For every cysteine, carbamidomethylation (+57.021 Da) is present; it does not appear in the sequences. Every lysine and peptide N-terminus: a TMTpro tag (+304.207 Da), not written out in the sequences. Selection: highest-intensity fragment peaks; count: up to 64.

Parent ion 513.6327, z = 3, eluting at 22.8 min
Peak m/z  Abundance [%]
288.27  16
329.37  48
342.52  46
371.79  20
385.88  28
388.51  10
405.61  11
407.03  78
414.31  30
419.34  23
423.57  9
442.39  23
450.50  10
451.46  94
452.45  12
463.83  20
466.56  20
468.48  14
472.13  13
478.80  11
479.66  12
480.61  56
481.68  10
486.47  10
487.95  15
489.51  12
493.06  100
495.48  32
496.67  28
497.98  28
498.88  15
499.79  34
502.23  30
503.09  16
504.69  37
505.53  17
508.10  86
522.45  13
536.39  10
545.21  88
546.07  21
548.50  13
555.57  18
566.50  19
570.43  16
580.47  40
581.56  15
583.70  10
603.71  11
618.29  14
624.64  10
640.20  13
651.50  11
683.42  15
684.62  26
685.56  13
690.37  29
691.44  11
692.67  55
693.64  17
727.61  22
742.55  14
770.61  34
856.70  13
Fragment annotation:
ion	m/z
y1 +K	451.46
y2 +E	580.47
y3 +F	727.61
y4 +E	856.70
y5(2+) +Q	493.06
b1 +H	442.39
b2 +I	555.57
b3 +Q	683.42
b3(2+)	342.52
b4(2+) +E	407.03
b5(2+) +F	480.61
b6(2+) +E	545.21
a1	414.31
parent-H2O(3+)	508.10
y1 M+1	452.45
y2 M+1	581.56
Match: HIQEFEK, 0.99
PTMs: only the fixed ones
Calculated mass: 1537.8750 Da
Precursor mass error: +0.8 ppm
Intensity explained: 45%
Cleavages seen: 6 of 6
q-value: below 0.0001
Protein match: RB1-inducible coiled-coil protein 1 (RB1CC1, Q8TDY2)
Residues: 999-1005
Measured neutral mass: 1537.876 Da

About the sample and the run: Sample source (organism): Homo sapiens. Experimental condition: strain: Ramos; material: cells. Protease: trypsin. The technique used to fragment the peptides was CID. Low-resolution MS/MS; allow 0.5 m/z on fragment masses.